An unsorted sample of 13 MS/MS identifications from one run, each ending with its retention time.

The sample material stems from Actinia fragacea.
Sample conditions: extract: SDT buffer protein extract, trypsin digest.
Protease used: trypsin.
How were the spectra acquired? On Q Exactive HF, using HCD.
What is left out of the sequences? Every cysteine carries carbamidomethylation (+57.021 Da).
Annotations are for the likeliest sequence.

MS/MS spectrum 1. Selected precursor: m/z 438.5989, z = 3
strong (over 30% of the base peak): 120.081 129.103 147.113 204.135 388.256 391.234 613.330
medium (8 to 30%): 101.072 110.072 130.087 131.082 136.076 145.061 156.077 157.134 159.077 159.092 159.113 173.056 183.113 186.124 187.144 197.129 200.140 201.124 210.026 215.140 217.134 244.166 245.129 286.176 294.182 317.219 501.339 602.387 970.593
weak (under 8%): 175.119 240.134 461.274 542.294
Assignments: 147.113 (y1) | 204.135 (y2) | 317.219 (y3) | 159.113 (y3++) | 388.256 (y4) | 501.339 (y5) | 602.387 (y6) | 970.593 (y10) | 159.077 (b2) | 542.294 (b6) | 613.330 (b7) | 129.103 (y1-H2O) | 130.087 (y1-NH3) | 186.124 (y2-H2O) | 131.082 (a2) | 286.176 (int TLA)
Best match: ASGKPTAVTLAIGK 99%
tR = 25.8 min

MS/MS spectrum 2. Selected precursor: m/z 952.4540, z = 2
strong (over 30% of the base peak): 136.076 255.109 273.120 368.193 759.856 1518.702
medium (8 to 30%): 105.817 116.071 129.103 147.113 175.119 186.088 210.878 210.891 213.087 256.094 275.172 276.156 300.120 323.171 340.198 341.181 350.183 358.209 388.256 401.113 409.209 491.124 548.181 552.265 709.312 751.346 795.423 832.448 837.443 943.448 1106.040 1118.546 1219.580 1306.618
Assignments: 147.113 (y1) | 275.172 (y3) | 388.256 (y4) | 832.448 (y9) | 1118.546 (y12) | 1306.618 (y14) | 1518.702 (y16) | 759.856 (y16++) | 186.088 (b2) | 273.120 (b3) | 129.103 (y1-H2O) | 751.346 (y16-NH3++) | 255.109 (b3-H2O) | 256.094 (b3-NH3) | 368.193 (b4-H2O) | 943.448 (p-H2O++) | 213.087 (int PD) | 300.120 (int PDS)
Best match: QGSIPDSTGNDSSGNVLGAK 99%
tR = 32.7 min

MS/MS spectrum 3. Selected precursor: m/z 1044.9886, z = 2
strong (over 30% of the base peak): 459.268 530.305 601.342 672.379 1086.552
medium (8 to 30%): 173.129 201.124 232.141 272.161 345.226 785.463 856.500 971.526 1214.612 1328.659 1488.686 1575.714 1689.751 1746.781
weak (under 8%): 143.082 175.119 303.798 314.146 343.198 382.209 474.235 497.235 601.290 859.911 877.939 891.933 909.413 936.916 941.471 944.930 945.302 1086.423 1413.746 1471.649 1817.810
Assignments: 175.119 (y1) | 232.141 (y2) | 345.226 (y3) | 459.268 (y4) | 530.305 (y5) | 601.342 (y6) | 672.379 (y7) | 785.463 (y8) | 856.500 (y9) | 971.526 (y10) | 1086.552 (y11) | 1214.612 (y12) | 1328.659 (y13) | 1488.686 (y14) | 1575.714 (y15) | 1689.751 (y16) | 1746.781 (y17) | 1817.810 (y18) | 909.413 (y18++) | 944.930 (y19++) | 201.124 (b2) | 272.161 (b3) | 343.198 (b4) | 601.290 (b7) | 1471.649 (y14-NH3) | 382.209 (b5-H2O) | 497.235 (b6-NH3) | 173.129 (a2) | 143.082 (int AA) | 314.146 (int AAGN)
Best match: TVAAGNSCNQDDAIAAANLGR 99%
tR = 37.4 min

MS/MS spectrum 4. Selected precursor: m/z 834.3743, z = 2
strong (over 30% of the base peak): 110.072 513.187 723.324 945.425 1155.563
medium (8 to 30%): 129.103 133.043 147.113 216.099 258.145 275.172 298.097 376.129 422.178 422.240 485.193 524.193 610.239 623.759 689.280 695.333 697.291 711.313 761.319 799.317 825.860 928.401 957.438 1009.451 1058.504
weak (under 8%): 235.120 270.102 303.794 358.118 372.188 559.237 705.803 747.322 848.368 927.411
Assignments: 147.113 (y1) | 275.172 (y2) | 422.240 (y3) | 711.313 (y5) | 848.368 (y6) | 945.425 (y7) | 1058.504 (y8) | 1155.563 (y9) | 216.099 (b2) | 376.129 (b3) | 513.187 (b4) | 610.239 (b5) | 723.324 (b6) | 957.438 (b8) | 559.237 (b9++) | 623.759 (b10++) | 697.291 (b11++) | 761.319 (b12++) | 129.103 (y1-H2O) | 258.145 (y2-NH3) | 927.411 (y7-H2O) | 928.401 (y7-NH3) | 358.118 (b3-H2O) | 485.193 (a4) | 695.333 (a6) | 825.860 (p-NH3++) | 235.120 (int HP) | 270.102 (int CH-CO) | 298.097 (int CH) | 524.193 (int PHCE) | 799.317 (int PHCEFQ) | 110.072 (imm H) | 133.043 (imm C(cam))
Best match: NTCHPIPHCEFQK 99%
tR = 14.5 min

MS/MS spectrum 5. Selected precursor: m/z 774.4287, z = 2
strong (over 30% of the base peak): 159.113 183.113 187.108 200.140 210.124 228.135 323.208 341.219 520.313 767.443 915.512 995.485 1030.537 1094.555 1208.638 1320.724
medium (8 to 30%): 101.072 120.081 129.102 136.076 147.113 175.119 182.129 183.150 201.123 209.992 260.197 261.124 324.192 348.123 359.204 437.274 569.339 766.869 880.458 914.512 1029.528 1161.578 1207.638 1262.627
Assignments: 147.113 (y1) | 260.197 (y2) | 520.313 (y4) | 880.458 (y7) | 995.485 (y8) | 1094.555 (y9) | 1207.638 (y10) | 1320.724 (y11) | 228.135 (b2) | 341.219 (b3) | 129.102 (y1-H2O) | 210.124 (b2-H2O) | 323.208 (b3-H2O) | 324.192 (b3-NH3) | 437.274 (b4-NH3) | 101.072 (a1) | 200.140 (a2) | 261.124 (int PY) | 136.076 (imm Y) | 1208.638 (y10 isotope)
Best match: QVIIVDSCLPYIK 99%
tR = 62.4 min

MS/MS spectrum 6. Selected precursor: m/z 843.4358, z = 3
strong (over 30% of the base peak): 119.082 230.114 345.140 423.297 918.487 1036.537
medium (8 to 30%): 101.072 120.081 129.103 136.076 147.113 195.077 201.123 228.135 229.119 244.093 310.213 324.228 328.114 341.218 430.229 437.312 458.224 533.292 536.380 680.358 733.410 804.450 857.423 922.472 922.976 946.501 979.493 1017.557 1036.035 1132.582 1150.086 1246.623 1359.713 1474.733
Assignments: 147.113 (y1) | 533.292 (y4) | 733.410 (y6) | 804.450 (y7) | 918.487 (y8) | 1017.557 (y9) | 1132.582 (y10) | 1246.623 (y11) | 1359.713 (y12) | 680.358 (y12++) | 1474.733 (y13) | 922.472 (y16++) | 979.493 (y17++) | 1036.035 (y18++) | 1150.086 (y20++) | 230.114 (b2) | 345.140 (b3) | 458.224 (b4) | 129.103 (y1-H2O) | 857.423 (y15-NH3++) | 328.114 (b3-NH3) | 1036.537 (b9-H2O) | 430.229 (a4) | 201.123 (int SL) | 228.135 (int LN) | 229.119 (int DI) | 244.093 (int QD) | 341.218 (int ILN) | 101.072 (imm Q) | 922.976 (y16++ isotope)
Best match: TQDILNLQQDLNDVNASLKEEK 99%
tR = 74.0 min

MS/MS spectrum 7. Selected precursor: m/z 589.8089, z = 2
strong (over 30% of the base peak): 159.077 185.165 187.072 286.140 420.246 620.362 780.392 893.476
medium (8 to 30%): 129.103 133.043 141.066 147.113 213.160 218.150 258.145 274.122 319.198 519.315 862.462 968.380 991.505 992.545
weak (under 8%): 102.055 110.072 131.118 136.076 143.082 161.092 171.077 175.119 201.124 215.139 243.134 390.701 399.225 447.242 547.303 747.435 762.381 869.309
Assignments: 147.113 (y1) | 218.150 (y2) | 319.198 (y3) | 420.246 (y4) | 519.315 (y5) | 620.362 (y6) | 780.392 (y7) | 390.701 (y7++) | 893.476 (y8) | 447.242 (y8++) | 992.545 (y9) | 187.072 (b2) | 286.140 (b3) | 399.225 (b4) | 129.103 (y1-H2O) | 201.124 (y2-NH3) | 762.381 (y7-H2O) | 159.077 (a2) | 258.145 (a3) | 185.165 (int VL-CO) | 213.160 (int VL) | 274.122 (int LC) | 102.055 (imm E) | 133.043 (imm C(cam))
Best match: GEVLCTVTTAK 99%
tR = 25.9 min

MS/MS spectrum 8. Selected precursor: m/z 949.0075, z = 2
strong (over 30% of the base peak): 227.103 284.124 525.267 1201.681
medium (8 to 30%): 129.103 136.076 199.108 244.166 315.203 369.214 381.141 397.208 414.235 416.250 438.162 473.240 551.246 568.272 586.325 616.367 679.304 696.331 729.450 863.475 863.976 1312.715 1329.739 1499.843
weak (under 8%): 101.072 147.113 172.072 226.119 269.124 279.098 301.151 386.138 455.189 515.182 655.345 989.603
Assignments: 147.113 (y1) | 244.166 (y2) | 315.203 (y3) | 416.250 (y4) | 616.367 (y6) | 729.450 (y7) | 989.603 (y9) | 1201.681 (y11) | 1329.739 (y12) | 1499.843 (y14) | 863.475 (y16++) | 172.072 (b2) | 269.124 (b3) | 455.189 (b5) | 568.272 (b6) | 696.331 (b7) | 129.103 (y1-H2O) | 1312.715 (y12-NH3) | 381.141 (b4-NH3) | 438.162 (b5-NH3) | 551.246 (b6-NH3) | 679.304 (b7-NH3) | 199.108 (int PE-CO) | 226.119 (int QP) | 227.103 (int PE) | 284.124 (int PEG) | 397.208 (int PEGL) | 473.240 (int PDFL) | 525.267 (int PEGLQ) | 586.325 (int PDFLI) | 101.072 (imm Q) | 863.976 (y16++ isotope)
Best match: GNPEGLQPDFLISLTAPK 98%
tR = 74.5 min

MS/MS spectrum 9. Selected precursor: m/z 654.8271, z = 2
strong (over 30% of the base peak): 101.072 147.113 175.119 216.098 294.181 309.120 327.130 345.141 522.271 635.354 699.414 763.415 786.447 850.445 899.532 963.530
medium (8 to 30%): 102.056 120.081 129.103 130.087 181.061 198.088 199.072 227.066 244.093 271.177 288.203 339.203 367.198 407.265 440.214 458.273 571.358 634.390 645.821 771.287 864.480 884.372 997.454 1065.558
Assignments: 147.113 (y1) | 294.181 (y2) | 407.265 (y3) | 634.390 (y5) | 864.480 (y7) | 1065.558 (y9) | 244.093 (b2) | 129.103 (y1-H2O) | 130.087 (y1-NH3) | 227.066 (b2-NH3) | 771.287 (b7-H2O) | 884.372 (b8-H2O) | 997.454 (b9-H2O) | 101.072 (a1) | 216.098 (a2) | 645.821 (p-H2O++) | 327.130 (int NTE-H2O) | 345.141 (int NTE) | 102.056 (imm E) | 120.081 (imm F)
Best match: QDSNTENLIFK 99%
tR = 39.5 min

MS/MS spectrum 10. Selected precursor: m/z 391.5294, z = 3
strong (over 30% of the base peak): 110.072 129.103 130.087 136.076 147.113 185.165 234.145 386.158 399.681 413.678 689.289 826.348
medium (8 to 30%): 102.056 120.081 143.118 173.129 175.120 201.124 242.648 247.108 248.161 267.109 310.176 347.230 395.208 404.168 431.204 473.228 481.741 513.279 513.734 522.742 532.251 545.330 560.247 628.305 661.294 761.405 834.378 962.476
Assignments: 147.113 (y1) | 234.145 (y2) | 347.230 (y3) | 242.648 (y4++) | 431.204 (b3) | 560.247 (b4) | 689.289 (b5) | 826.348 (b6) | 413.678 (b6++) | 513.734 (b8++) | 129.103 (y1-H2O) | 130.087 (y1-NH3) | 247.108 (a2) | 532.251 (a4) | 661.294 (a5) | 173.129 (int LS-CO) | 201.124 (int LS) | 267.109 (int EH) | 102.056 (imm E) | 110.072 (imm H) | 136.076 (imm Y)
Best match: (pyro)-QYREEHLSK 99%
tR = 13.2 min

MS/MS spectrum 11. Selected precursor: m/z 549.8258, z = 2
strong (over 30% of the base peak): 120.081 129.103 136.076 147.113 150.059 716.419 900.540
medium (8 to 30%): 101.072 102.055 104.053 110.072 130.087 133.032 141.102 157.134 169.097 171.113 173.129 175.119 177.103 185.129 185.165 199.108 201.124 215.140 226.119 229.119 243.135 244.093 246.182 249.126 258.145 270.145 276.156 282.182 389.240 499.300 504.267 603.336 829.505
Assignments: 147.113 (y1) | 276.156 (y2) | 389.240 (y3) | 504.267 (y4) | 603.336 (y5) | 716.419 (y6) | 829.505 (y7) | 900.540 (y8) | 499.300 (y9++) | 199.108 (b2) | 270.145 (b3) | 129.103 (y1-H2O) | 130.087 (y1-NH3) | 258.145 (y2-H2O) | 171.113 (a2) | 282.182 (int PAL) | 102.055 (imm E)
Best match: TPALLVDLEK 99%
tR = 53.6 min

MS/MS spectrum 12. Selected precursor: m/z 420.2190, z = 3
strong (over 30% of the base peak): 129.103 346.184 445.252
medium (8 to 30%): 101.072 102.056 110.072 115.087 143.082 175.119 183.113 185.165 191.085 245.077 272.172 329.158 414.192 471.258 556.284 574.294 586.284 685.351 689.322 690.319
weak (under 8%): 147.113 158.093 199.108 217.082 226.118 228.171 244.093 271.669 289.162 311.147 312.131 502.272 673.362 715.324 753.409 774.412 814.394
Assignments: 175.119 (y1) | 289.162 (y2) | 346.184 (y3) | 445.252 (y4) | 574.294 (y5) | 689.322 (y6) | 228.171 (b2) | 471.258 (b4) | 685.351 (b6) | 814.394 (b7) | 158.093 (y1-NH3) | 329.158 (y3-NH3) | 556.284 (y5-H2O) | 217.082 (int DE-CO) | 244.093 (int QD) | 245.077 (int DE) | 101.072 (imm Q) | 102.056 (imm E)
Best match: VKQDVDEVGNR 98%
tR = 9.5 min

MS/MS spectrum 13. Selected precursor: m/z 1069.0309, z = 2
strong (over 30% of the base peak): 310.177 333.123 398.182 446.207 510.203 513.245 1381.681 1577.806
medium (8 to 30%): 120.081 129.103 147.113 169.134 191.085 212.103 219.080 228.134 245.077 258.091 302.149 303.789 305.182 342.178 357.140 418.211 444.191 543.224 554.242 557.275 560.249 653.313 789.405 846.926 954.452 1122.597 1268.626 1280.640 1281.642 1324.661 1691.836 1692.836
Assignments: 147.113 (y1) | 310.177 (y2) | 554.242 (y4) | 653.313 (y5) | 1122.597 (y9) | 1324.661 (y11) | 1381.681 (y12) | 1577.806 (y14) | 789.405 (y14++) | 1691.836 (y15) | 219.080 (b2) | 333.123 (b3) | 446.207 (b4) | 560.249 (b5) | 129.103 (y1-H2O) | 543.224 (b5-NH3) | 191.085 (a2) | 418.211 (a4) | 212.103 (int NP) | 228.134 (int NL) | 245.077 (int ED) | 342.178 (int NLN) | 1692.836 (y15 isotope)
Best match: SMNLNPVGSDLEKVVEDYK 99%
tR = 67.0 min